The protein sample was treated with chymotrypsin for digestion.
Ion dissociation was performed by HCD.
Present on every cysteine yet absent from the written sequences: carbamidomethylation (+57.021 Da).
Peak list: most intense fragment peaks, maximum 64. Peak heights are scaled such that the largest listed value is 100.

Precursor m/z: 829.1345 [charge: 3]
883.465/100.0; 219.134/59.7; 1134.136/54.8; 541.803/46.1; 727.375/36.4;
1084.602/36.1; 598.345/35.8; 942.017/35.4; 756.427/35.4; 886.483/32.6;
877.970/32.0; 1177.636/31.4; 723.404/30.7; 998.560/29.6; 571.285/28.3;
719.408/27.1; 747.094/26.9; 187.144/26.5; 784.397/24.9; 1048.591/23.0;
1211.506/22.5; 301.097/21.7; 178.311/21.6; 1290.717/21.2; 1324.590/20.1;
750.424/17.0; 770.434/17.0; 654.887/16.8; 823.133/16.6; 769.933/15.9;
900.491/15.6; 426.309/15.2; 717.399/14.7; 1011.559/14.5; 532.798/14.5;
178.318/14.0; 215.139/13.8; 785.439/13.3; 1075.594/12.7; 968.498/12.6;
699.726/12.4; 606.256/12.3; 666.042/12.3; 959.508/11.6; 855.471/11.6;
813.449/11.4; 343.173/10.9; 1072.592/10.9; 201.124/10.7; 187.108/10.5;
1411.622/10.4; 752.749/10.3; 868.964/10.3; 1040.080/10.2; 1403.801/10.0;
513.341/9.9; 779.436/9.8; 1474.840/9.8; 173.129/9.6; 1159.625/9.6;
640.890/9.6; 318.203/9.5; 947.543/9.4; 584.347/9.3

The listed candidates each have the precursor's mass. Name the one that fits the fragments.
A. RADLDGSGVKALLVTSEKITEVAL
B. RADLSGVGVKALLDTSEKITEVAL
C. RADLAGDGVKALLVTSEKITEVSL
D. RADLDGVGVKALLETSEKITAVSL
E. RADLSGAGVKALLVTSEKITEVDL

D

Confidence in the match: 0.99
Annotation: y2 = 219.134 | y3 = 318.203 | y9 = 947.543 | y10 = 1048.591 | y11 = 1177.636 | y12 = 1290.717 | y13 = 1403.801 | y14 = 1474.840 | b3 = 343.173 | b5 = 571.285 | b7 = 727.375 | b8 = 784.397 | b9 = 883.465 | b10 = 1011.559 | b11(2+) = 541.803 | b12(2+) = 598.345 | b13(2+) = 654.887 | b14(2+) = 719.408 | b15(2+) = 769.933 | b16(2+) = 813.449 | b17(2+) = 877.970 | b18(2+) = 942.017 | b19(2+) = 998.560 | b21(2+) = 1084.602 | b22(2+) = 1134.136 | y2-H2O = 201.124 | y11-H2O = 1159.625 | b11-H2O(2+) = 532.798 | b17-H2O(2+) = 868.964 | b20-H2O(2+) = 1040.080 | b21-H2O(2+) = 1075.594 | a9 = 855.471 | parent-H2O(3+) = 823.133 | internal VS = 187.108 | internal IT-CO = 187.144 | internal IT = 215.139 | internal KALL = 426.309 | b15(2+) 13C = 770.434